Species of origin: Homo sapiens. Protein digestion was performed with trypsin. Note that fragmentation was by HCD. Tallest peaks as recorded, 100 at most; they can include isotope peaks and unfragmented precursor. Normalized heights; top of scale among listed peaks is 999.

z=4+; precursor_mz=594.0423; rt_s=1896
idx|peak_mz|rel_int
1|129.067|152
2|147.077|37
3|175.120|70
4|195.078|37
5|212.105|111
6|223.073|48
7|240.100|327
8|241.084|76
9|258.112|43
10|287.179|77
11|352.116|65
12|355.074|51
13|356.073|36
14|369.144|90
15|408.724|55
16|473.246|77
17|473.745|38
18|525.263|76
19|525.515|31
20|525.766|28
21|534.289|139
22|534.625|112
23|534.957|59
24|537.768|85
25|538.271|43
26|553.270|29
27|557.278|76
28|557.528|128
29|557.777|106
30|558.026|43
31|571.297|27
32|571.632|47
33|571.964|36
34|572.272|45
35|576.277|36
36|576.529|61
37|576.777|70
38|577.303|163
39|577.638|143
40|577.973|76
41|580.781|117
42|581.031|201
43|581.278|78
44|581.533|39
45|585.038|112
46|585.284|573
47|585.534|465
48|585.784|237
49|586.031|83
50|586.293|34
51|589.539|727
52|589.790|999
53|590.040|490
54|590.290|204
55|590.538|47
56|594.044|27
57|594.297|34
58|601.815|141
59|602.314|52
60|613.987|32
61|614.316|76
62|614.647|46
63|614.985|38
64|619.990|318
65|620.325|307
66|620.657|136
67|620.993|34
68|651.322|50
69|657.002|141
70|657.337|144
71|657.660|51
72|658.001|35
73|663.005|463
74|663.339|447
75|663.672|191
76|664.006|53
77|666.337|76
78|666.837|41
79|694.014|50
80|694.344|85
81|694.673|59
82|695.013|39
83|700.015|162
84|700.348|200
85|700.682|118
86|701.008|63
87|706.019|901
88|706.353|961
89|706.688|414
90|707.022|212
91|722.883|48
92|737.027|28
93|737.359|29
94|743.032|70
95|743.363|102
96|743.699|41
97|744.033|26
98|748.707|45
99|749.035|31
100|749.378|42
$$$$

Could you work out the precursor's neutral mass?
2372.140 Da, from (m/z − 1.00728) × 4.

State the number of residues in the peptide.
18 residues long.

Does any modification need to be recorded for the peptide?
No, nothing to report.

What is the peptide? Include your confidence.
EQEEQERLEKEEQDRLER
Confidence in the match: confident

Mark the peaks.
* 175.120 = y1
* 287.179 = y4^2
* 408.724 = y6^2
* 473.246 = y7^2
* 537.768 = y8^2
* 601.815 = y9^2
* 666.337 = y10^2
* 722.883 = y11^2
* 534.289 = y12^3
* 577.303 = y13^3
* 619.990 = y14^3
* 663.005 = y15^3
* 706.019 = y16^3
* 748.707 = y17^3
* 258.112 = b2
* 240.100 = b2-H2O
* 241.084 = b2-NH3
* 369.144 = b3-H2O
* 589.539 = precursor-H2O^4
* 589.790 = precursor-NH3^4
* 594.044 = precursor^4
* 473.745 = y7^2 13C
* 534.625 = y12^3 13C
* 534.957 = y12^3 13C2
* 538.271 = y8^2 13C
* 577.638 = y13^3 13C
* 577.973 = y13^3 13C2
* 590.040 = precursor-NH3^4 13C
* 590.290 = precursor-NH3^4 13C2
* 590.538 = precursor-NH3^4 13C3
* 594.297 = precursor^4 13C
* 602.314 = y9^2 13C
* 620.325 = y14^3 13C
* 620.657 = y14^3 13C2
* 620.993 = y14^3 13C3
* 663.339 = y15^3 13C
* 663.672 = y15^3 13C2
* 664.006 = y15^3 13C3
* 666.837 = y10^2 13C
* 706.353 = y16^3 13C
* 706.688 = y16^3 13C2
* 707.022 = y16^3 13C3

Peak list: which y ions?
y1, y4, y6, y7, y8, y9, y10, y11, y12, y13, y14, y15, y16 and y17.

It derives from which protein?
MAP7 domain-containing protein 2 (MAP7D2, Q96T17), residues 416 to 433.

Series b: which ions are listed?
b2.

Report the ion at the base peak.
The ion at m/z 589.790 is precursor-NH3^4, corresponding to the whole peptide after loss of ammonia.